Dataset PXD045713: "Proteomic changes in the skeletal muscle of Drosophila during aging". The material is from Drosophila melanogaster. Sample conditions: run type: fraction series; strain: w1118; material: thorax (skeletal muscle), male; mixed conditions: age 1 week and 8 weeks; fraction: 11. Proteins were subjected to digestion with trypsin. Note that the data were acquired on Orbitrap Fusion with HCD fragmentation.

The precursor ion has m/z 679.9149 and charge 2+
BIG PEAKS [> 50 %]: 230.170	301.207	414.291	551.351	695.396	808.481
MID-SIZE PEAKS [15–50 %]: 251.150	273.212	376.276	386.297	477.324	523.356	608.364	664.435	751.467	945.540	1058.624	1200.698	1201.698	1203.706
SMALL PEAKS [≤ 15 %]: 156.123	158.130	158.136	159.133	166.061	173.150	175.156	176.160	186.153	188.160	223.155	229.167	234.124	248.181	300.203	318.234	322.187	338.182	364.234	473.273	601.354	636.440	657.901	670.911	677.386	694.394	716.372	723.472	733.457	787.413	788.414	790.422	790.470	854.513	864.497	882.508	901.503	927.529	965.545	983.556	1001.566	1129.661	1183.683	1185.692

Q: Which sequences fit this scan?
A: [+229.1629]-ALHLSMTK[+229.1629] [99%]

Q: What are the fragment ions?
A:
- y4, 695.396
- b1, 301.207
- tag ion, 230.170
- b2, 414.291
- b3, 551.351
- y5, 808.481
- y6, 945.540
- b4, 664.435
- a3, 523.356
- y1, 376.276
- y2, 477.324
- a1, 273.212
- y3, 608.364
- a2, 386.297
- internal LH, 251.150
- b5, 751.467
- y7, 1058.624
- internal LH-CO, 223.155
- a4, 636.440
- b6, 882.508
- prec-H2O(2+), 670.911
- b5-H2O, 733.457
- y6(2+), 473.273
- y4-H2O, 677.386
- b7, 983.556
- internal LHL, 364.234
- b6-H2O, 864.497
- a6, 854.513
- b7-H2O, 965.545
- y5-H2O, 790.470
- a5, 723.472
- y6-H2O, 927.529
- internal HLS, 338.182